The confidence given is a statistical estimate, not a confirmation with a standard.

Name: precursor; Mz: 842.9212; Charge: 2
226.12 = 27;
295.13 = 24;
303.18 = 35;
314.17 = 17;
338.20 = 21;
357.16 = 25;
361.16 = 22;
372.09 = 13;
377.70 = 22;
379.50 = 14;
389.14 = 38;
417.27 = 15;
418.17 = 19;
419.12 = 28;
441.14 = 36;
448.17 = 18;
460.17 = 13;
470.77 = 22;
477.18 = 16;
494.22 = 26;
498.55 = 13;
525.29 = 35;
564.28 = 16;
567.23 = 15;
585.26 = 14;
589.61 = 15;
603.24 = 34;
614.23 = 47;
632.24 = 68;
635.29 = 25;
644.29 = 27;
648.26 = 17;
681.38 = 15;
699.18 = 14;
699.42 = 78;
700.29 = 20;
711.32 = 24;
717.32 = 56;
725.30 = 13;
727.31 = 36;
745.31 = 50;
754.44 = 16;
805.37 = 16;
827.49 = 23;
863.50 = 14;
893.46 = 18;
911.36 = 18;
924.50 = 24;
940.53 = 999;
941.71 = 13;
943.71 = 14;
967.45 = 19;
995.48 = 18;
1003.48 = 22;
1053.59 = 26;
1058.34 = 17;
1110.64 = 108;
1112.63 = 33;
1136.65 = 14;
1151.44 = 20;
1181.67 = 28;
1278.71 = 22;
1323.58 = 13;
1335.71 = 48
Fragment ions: 303.18 [y3+ +GAR], 699.42 [y7+], 827.49 [y9+ +GA], 940.53 [y10+ +P[+15.9949]], 470.77 [y10++], 1110.64 [y12+ +GI], 1181.67 [y13+ +A], 632.24 [b7+], 745.31 [b8+ +I], 614.23 [b7-H2O+], 727.31 [b8-H2O+]
Shortlist:
  GEM[+15.9949]GP[+15.9949]AGIP[+15.9949]GAP[+15.9949]GLLGAR (very weak, 25%)
Precursor neutral mass: 1683.828 Da

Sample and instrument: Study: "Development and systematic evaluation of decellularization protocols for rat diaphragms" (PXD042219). Source organism: Rattus norvegicus. Proteins were proteolysed with trypsin. Data were collected on impact II.